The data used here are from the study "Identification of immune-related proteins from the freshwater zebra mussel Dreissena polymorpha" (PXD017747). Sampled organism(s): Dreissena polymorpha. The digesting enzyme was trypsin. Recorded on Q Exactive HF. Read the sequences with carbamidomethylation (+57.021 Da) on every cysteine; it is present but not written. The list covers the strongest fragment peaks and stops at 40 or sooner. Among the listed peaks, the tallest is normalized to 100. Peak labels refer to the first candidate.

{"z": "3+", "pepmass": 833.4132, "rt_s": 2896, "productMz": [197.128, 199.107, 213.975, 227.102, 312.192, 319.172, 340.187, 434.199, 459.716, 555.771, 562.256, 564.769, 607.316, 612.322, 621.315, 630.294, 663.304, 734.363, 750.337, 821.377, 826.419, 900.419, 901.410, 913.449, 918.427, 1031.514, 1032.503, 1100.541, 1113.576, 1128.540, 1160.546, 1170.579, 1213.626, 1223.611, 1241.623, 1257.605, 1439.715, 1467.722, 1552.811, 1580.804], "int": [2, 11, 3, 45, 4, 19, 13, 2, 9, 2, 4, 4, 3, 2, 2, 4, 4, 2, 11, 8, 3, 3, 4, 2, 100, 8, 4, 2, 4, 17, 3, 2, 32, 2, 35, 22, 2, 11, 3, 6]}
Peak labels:
mz,ion
918.427,y10
227.102,internal-PE
1241.623,b15
1213.626,a15
1257.605,y13
319.172,y3
1128.540,b14
340.187,internal-LPE
199.107,internal-PE-CO
750.337,y8
1467.722,b17
459.716,y10 2+
821.377,y9
1031.514,y11
1580.804,b18
663.304,y7
630.294,b8
562.256,y6
564.769,b14 2+
901.410,y10-NH3
1552.811,a18
1160.546,y12
826.419,b10
900.419,y10-H2O
1439.715,a17
197.128,internal-PV
621.315,b15 2+
555.771,b14-H2O 2+
434.199,y4
913.449,b11
1223.611,b15-H2O
1100.541,a14
734.363,b17 2+
Peptide: AGSGSGGRPVSTGGLPEIPASTGADSGR (prob. 0.75); anything else (prob. 0.25)